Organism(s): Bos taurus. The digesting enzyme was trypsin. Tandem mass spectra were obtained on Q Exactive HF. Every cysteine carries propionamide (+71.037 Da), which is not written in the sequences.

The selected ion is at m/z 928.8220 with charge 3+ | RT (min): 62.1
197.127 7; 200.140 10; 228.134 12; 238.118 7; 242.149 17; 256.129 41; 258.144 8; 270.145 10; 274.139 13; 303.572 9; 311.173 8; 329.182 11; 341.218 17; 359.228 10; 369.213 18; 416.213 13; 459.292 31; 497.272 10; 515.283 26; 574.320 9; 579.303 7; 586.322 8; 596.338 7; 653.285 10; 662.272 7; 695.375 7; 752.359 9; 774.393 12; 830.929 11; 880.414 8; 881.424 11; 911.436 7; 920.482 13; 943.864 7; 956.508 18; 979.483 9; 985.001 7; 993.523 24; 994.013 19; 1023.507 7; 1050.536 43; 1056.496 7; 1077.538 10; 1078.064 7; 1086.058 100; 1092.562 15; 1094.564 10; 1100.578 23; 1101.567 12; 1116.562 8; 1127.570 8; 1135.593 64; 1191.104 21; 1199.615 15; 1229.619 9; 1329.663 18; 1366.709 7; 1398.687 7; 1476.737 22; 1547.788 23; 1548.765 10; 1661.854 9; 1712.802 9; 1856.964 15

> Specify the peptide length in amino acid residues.
Length: 26 residues.

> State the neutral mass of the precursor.
(m/z − 1.00728) × 3 = 2783.444 Da.

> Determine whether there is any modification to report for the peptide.
None to report.

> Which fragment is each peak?
459.29 y4, 574.32 y5 +D, 956.51 y8 +PER, 1100.58 y10 +GS, 1329.66 y12 +TQ, 1476.74 y13 +F, 1547.79 y14 +A, 774.39 y14(2+), 830.93 y15(2+) +L, 1856.96 y17 +PV, 993.52 y18(2+) +E, 1050.54 y19(2+) +N, 1086.06 y20(2+) +A, 1135.59 y21(2+) +V, 1199.62 y22(2+) +Q, 274.14 b3 +VSS, 515.28 b5 +LQ, 258.14 y2-17, 920.48 y17-17(2+), 985.00 y18-17(2+), 1077.54 y20-17(2+), 1191.10 y22-17(2+), 256.13 b3-18, 369.21 b4-18, 497.27 b5-18, 596.34 b6-18, 911.44 b9-17, 197.13 int. PV, 200.14 int. QV-28, 228.13 int. QV, 242.15 int. LQ, 311.17 int. SLQ-18, 329.18 int. SLQ, 341.22 int. LQV, 416.21 int. SSLQ

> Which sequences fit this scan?
VSSLQVANEPVLAFTQGSPERDALQK
Assignment confidence: secure, 99%